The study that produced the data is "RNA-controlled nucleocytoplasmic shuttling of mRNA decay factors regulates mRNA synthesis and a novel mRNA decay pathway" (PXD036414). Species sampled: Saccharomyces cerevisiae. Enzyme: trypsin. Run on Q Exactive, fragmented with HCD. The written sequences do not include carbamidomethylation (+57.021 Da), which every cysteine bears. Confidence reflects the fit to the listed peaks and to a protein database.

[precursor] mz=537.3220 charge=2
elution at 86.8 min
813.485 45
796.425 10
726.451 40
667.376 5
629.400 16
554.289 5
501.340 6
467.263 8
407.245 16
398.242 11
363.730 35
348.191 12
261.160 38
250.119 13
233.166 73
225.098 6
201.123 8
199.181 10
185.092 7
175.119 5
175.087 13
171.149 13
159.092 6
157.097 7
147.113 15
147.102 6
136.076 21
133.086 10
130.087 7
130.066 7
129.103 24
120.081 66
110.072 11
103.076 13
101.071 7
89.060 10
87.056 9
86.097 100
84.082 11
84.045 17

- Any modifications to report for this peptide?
  No.

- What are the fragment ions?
  immonium K-NH3	84.082
immonium L/I	86.097
immonium F	120.081
y1-H2O	129.103
y1-NH3	130.087
y1	147.113
int(SP-CO)	157.097
int(SP)	185.092
int(LS)	201.123
a2	233.166
b2	261.160
b3	348.191
y8++	363.730
y9-H2O++	398.242
y9++	407.245
int(PGAAGL)	467.263
y5	501.340
y7	629.400
y8	726.451
y9	813.485

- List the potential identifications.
  - FLSPGAAGLIK: high

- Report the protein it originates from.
  Carbon catabolite-derepressing protein kinase (SNF1, P06782), residues 274 to 284.